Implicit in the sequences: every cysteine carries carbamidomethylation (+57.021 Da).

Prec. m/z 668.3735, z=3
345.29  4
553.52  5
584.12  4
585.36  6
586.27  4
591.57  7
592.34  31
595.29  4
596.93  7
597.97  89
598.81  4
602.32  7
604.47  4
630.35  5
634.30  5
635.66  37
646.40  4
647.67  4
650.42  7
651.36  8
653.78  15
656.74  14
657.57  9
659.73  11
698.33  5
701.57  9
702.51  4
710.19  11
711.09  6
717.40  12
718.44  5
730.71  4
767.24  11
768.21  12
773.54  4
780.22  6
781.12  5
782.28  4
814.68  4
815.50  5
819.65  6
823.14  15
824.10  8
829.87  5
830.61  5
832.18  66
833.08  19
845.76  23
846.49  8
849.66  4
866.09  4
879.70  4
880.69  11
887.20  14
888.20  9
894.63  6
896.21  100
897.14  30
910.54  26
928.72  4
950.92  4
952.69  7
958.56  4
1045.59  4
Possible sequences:
- VLKEDILSFIKDQETPK: confident
PTMs: none | Calculated mass: 2002.0987 Da | Intensity explained: 55% | Bonds covered: 12 of 16 | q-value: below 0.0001 | Precursor neutral mass: 2002.099 Da
Ion assignments:
345.29  y3
602.32  y5
717.40  y6
958.56  y8
596.93  y10 2+
653.78  y11 2+
710.19  y12 2+
767.24  y13 2+
832.18  y14 2+
896.21  y15 2+
597.97  y15 3+
952.69  y16 2+
635.66  y16 3+
698.33  b6
1045.59  b9
701.57  b12 2+
880.69  b15 2+
823.14  y14-H2O 2+
887.20  y15-H2O 2+
718.44  y6 isotope

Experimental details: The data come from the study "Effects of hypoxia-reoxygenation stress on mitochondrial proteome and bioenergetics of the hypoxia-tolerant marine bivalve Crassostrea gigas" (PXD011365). The sample originates from Magallana gigas. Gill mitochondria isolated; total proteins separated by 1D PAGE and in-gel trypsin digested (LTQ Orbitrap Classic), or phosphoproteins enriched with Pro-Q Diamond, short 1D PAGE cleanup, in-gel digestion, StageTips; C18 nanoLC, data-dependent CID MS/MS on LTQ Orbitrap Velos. Experimental condition: material: gill mitochondria; extract: phosphoprotein-enriched mitochondrial proteins. Proteolytic enzyme: trypsin. Expect fragment mass errors of up to 0.5 m/z.